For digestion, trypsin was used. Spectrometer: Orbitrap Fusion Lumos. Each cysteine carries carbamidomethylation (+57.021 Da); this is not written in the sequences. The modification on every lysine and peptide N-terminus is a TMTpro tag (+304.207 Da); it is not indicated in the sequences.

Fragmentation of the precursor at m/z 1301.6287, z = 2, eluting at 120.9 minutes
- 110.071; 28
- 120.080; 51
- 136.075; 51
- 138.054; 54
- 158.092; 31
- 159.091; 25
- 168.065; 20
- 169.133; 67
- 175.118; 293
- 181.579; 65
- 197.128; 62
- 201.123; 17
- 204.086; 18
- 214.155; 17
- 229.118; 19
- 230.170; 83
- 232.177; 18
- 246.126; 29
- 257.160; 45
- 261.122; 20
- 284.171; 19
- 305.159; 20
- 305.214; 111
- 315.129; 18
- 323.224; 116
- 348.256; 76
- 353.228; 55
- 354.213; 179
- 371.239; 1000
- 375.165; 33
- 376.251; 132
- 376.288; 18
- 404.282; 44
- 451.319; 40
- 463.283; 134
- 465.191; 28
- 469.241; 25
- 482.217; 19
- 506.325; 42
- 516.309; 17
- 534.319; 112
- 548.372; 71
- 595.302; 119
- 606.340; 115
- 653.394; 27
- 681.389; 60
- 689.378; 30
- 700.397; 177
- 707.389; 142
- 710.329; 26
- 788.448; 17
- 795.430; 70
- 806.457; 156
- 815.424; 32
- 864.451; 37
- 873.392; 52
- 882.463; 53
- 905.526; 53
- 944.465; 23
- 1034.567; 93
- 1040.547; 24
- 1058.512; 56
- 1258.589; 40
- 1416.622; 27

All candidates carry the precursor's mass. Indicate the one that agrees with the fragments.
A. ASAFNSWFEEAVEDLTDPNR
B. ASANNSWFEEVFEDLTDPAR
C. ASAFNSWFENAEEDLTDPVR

Best fit: C

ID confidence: 99%
Fragment ions: {"371.239": "y3", "175.118": "y1", "354.213": "y3-NH3", "700.397": "y6", "463.283": "b2", "376.251": "b1", "534.319": "b3", "305.214": "whole tag", "348.256": "a1", "795.430": "b5", "169.133": "int PV-CO", "197.128": "int PV", "681.389": "b4", "353.228": "y3-H2O", "882.463": "b6", "120.080": "imm(F)", "257.160": "y2-NH3", "506.325": "a3", "1258.589": "y11", "864.451": "b6-H2O", "815.424": "y7", "158.092": "y1-NH3", "653.394": "a4", "159.091": "imm(W)", "469.241": "y4-NH3", "944.465": "y8", "229.118": "int DL", "315.129": "int ENA", "516.309": "b3-H2O", "201.123": "int DL-CO"}